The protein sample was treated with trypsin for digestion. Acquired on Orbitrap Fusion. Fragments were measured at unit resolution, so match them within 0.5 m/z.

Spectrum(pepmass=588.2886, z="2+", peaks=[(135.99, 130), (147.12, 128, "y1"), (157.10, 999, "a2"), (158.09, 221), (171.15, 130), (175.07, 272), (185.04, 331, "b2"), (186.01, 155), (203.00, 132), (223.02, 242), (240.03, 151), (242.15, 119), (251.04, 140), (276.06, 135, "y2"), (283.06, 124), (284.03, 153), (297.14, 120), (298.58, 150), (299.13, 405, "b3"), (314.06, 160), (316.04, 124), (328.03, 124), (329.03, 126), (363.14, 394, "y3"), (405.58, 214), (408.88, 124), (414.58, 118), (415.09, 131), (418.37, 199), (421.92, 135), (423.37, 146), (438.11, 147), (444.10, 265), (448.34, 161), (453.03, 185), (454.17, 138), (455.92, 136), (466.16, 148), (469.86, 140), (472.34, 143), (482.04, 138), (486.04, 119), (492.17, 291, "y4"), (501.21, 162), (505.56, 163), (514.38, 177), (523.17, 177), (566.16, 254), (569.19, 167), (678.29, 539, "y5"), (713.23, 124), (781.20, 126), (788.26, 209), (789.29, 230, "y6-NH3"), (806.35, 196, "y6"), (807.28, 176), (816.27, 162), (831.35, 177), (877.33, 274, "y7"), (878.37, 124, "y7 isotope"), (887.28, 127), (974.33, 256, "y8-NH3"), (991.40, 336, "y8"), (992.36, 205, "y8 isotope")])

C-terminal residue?
K, lysine.

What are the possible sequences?
ALNAQWESEK (prob. 99%)

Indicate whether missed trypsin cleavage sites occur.
No, none.

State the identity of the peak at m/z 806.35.
You are looking at y6 at m/z 806.35, which corresponds to the last 6 residues (QWESEK), charge 1+.